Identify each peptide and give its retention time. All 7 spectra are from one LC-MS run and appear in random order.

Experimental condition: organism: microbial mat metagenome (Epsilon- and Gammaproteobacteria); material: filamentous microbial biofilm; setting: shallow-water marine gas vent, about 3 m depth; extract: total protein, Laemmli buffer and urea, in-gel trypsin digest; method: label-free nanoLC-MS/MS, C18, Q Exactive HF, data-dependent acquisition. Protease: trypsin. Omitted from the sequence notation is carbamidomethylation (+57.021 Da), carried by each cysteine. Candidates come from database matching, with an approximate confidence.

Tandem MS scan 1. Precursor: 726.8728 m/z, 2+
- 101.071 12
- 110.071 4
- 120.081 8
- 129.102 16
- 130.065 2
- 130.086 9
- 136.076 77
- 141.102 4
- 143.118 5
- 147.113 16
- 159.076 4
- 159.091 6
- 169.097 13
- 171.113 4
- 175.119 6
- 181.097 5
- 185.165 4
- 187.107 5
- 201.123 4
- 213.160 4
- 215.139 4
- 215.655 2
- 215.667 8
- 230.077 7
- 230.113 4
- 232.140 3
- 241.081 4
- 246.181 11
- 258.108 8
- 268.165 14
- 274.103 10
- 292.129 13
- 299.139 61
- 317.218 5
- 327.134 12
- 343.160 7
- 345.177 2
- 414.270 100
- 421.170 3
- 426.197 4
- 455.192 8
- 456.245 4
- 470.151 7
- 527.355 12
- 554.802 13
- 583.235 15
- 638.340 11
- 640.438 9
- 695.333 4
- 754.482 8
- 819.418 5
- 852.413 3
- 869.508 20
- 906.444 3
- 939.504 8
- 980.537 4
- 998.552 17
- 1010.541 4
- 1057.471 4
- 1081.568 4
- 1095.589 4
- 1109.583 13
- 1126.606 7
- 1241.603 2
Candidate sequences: {"YYQEN[Deamidated]NLLPAVK": "fairly confident, 95%"}
Peak annotations: 147.113 = y1 | 246.181 = y2 | 317.218 = y3 | 414.270 = y4 | 527.355 = y5 | 640.438 = y6 | 754.482 = y7 | 869.508 = y8 | 998.552 = y9 | 1126.606 = y10 | 327.134 = b2 | 455.192 = b3 | 129.102 = y1-H2O | 130.086 = y1-NH3 | 980.537 = y9-H2O | 1109.583 = y10-NH3 | 554.802 = y10-H2O++ | 299.139 = a2 | 141.102 = internal PA-CO | 143.118 = internal AV-CO | 169.097 = internal PA | 171.113 = internal AV | 230.077 = internal N[Deamidated]N | 230.113 = internal QE-CO | 258.108 = internal QE | 268.165 = internal PAV | 292.129 = internal YQ | 343.160 = internal N[Deamidated]NL | 421.170 = internal YQE | 456.245 = internal N[Deamidated]NLL | 101.071 = Q immonium | 136.076 = Y immonium
Recorded at 101.2 min

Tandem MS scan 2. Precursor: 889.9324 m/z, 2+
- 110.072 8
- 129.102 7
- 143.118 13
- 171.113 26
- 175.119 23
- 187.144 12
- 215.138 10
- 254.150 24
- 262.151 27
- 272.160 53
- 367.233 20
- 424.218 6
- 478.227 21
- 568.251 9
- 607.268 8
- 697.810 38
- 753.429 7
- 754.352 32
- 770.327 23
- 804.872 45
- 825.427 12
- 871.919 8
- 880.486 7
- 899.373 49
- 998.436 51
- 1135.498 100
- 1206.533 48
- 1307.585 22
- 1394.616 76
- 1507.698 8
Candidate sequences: {"GITISTAHVEYESDTR": "fairly confident, 95%"}
Peak annotations: 175.119 = y1 | 478.227 = y4 | 607.268 = y5 | 770.327 = y6 | 899.373 = y7 | 998.436 = y8 | 1135.498 = y9 | 568.251 = y9++ | 1206.533 = y10 | 1307.585 = y11 | 1394.616 = y12 | 697.810 = y12++ | 1507.698 = y13 | 754.352 = y13++ | 804.872 = y14++ | 171.113 = b2 | 272.160 = b3 | 880.486 = b9 | 254.150 = b3-H2O | 367.233 = b4-H2O | 143.118 = a2 | 187.144 = internal IT-CO | 215.138 = internal IT | 110.072 = H immonium
Recorded at 74.9 min

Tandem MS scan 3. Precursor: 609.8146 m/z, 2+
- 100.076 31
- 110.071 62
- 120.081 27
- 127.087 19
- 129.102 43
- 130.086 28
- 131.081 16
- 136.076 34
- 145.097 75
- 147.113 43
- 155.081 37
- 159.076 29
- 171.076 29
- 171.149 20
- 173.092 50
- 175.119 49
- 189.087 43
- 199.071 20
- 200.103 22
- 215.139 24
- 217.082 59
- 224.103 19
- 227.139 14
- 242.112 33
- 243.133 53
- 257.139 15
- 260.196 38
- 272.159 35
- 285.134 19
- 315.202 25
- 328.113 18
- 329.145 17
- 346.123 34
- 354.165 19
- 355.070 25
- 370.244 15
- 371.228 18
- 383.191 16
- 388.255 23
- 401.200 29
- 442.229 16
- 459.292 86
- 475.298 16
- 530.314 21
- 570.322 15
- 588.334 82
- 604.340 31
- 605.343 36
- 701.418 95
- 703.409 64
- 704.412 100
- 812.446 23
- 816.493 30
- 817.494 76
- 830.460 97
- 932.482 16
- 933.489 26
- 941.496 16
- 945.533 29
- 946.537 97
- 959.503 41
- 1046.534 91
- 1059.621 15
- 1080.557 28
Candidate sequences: {"ATSEELEAQLK": "confident, 99%"}
Peak annotations: 147.113 = y1 | 260.196 = y2 | 388.255 = y3 | 459.292 = y4 | 588.334 = y5 | 701.418 = y6 | 830.460 = y7 | 959.503 = y8 | 1046.534 = y9 | 173.092 = b2 | 129.102 = y1-H2O | 130.086 = y1-NH3 | 370.244 = y3-H2O | 371.228 = y3-NH3 | 570.322 = y5-H2O | 812.446 = y7-H2O | 941.496 = y8-H2O | 155.081 = b2-H2O | 242.112 = b3-H2O | 145.097 = a2 | 328.113 = internal SEE-H2O | 329.145 = internal EAQ | 346.123 = internal SEE | 442.229 = internal LEAQ
Recorded at 65.5 min

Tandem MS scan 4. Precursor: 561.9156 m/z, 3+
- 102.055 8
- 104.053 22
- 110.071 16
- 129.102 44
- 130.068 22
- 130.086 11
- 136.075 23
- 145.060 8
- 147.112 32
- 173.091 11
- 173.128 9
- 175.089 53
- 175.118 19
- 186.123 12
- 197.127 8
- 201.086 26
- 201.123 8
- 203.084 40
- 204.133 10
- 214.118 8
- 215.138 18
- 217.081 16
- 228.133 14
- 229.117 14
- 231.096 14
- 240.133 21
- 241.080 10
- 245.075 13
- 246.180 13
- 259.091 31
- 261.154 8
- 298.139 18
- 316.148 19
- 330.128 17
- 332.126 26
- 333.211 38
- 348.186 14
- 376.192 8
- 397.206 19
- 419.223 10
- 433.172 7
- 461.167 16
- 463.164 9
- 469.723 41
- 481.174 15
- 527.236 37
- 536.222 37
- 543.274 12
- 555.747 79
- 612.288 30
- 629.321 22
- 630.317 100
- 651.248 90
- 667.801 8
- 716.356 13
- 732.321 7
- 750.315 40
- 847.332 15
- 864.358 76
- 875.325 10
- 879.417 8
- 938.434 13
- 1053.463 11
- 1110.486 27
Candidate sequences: {"MAEEIGN[Deamidated]GGGHPNASGGK": "confident, 99%"}
Peak annotations: 147.112 = y1 | 204.133 = y2 | 261.154 = y3 | 348.186 = y4 | 419.223 = y5 | 630.317 = y7 | 938.434 = y11 | 469.723 = y11++ | 1053.463 = y12 | 527.236 = y12++ | 1110.486 = y13 | 555.747 = y13++ | 612.288 = y14++ | 203.084 = b2 | 332.126 = b3 | 461.167 = b4 | 129.102 = y1-H2O | 130.086 = y1-NH3 | 186.123 = y2-H2O | 667.801 = y15-H2O++ | 732.321 = y16-H2O++ | 175.089 = a2 | 433.172 = a4 | 145.060 = internal SG | 173.091 = internal AE-CO | 201.086 = internal AE | 231.096 = internal EE-CO | 241.080 = internal EE-H2O | 259.091 = internal EE | 330.128 = internal AEE | 102.055 = E immonium | 104.053 = M immonium | 110.071 = H immonium
Recorded at 39.4 min

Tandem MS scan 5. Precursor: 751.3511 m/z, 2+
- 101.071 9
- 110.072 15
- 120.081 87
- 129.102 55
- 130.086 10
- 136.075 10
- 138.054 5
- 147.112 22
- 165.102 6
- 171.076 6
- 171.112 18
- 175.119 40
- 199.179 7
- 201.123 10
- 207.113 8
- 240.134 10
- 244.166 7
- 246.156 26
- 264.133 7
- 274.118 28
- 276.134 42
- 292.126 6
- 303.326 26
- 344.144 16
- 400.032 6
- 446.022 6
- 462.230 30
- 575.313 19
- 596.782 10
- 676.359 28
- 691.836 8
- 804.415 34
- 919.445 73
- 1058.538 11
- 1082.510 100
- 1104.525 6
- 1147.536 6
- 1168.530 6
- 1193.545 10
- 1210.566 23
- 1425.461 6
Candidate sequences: {"GSFQYN[Deamidated]QTLSEAR": "confident, 99%"}
Peak annotations: 175.119 = y1 | 246.156 = y2 | 462.230 = y4 | 575.313 = y5 | 676.359 = y6 | 804.415 = y7 | 919.445 = y8 | 1082.510 = y9 | 1210.566 = y10 | 292.126 = b3 | 1193.545 = y10-NH3 | 596.782 = y10-H2O++ | 274.118 = b3-H2O | 264.133 = a3 | 201.123 = internal LS | 276.134 = internal FQ | 101.071 = Q immonium | 120.081 = F immonium | 136.075 = Y immonium
Recorded at 78.5 min

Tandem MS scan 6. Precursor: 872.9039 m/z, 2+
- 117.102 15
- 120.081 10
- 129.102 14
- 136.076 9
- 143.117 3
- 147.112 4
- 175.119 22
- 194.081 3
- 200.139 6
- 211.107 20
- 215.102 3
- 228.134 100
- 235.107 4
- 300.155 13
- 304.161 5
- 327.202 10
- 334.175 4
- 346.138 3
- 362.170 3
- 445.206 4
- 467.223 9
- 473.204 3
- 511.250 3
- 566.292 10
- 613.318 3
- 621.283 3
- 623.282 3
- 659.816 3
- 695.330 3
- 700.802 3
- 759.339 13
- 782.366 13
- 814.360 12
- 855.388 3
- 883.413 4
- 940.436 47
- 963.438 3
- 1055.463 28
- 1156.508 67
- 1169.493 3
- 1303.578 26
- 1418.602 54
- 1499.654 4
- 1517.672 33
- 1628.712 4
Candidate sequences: {"VQVN[Deamidated]FTDGTSEVYER": "confident, 99%"}
Peak annotations: 175.119 = y1 | 304.161 = y2 | 467.223 = y3 | 566.292 = y4 | 695.330 = y5 | 782.366 = y6 | 883.413 = y7 | 940.436 = y8 | 1055.463 = y9 | 1156.508 = y10 | 1303.578 = y11 | 1418.602 = y12 | 1517.672 = y13 | 759.339 = y13++ | 228.134 = b2 | 327.202 = b3 | 963.438 = b9 | 700.802 = y12-H2O++ | 1499.654 = y13-H2O | 1628.712 = y14-NH3 | 814.360 = y14-H2O++ | 211.107 = b2-NH3 | 200.139 = a2 | 215.102 = internal VN[Deamidated] | 362.170 = internal VN[Deamidated]F | 120.081 = F immonium | 136.076 = Y immonium
Recorded at 93.4 min

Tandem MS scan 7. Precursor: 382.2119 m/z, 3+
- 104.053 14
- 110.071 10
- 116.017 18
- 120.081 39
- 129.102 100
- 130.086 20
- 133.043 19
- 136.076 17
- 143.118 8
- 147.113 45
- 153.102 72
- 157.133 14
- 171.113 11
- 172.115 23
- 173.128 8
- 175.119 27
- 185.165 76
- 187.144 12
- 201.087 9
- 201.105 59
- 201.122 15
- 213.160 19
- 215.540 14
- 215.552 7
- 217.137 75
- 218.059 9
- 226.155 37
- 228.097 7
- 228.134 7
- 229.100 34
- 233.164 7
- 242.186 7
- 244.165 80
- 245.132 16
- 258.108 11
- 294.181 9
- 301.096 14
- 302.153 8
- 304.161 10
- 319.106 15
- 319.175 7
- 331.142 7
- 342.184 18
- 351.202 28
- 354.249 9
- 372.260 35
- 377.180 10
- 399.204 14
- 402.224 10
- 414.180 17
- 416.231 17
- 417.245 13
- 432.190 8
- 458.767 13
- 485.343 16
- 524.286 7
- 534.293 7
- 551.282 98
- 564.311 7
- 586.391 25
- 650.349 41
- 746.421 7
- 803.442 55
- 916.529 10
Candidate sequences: {"PMLGCTIKPK": "confident, 99%"}
Peak annotations: 147.113 = y1 | 244.165 = y2 | 372.260 = y3 | 485.343 = y4 | 586.391 = y5 | 746.421 = y6 | 803.442 = y7 | 402.224 = y7++ | 916.529 = y8 | 458.767 = y8++ | 524.286 = y9++ | 229.100 = b2 | 342.184 = b3 | 399.204 = b4 | 129.102 = y1-H2O | 130.086 = y1-NH3 | 226.155 = y2-H2O | 354.249 = y3-H2O | 201.105 = a2 | 301.096 = internal GCT-H2O | 302.153 = internal MLG | 319.106 = internal GCT | 331.142 = internal LGC | 432.190 = internal LGCT | 104.053 = M immonium | 133.043 = C(cam) immonium
Recorded at 54.7 min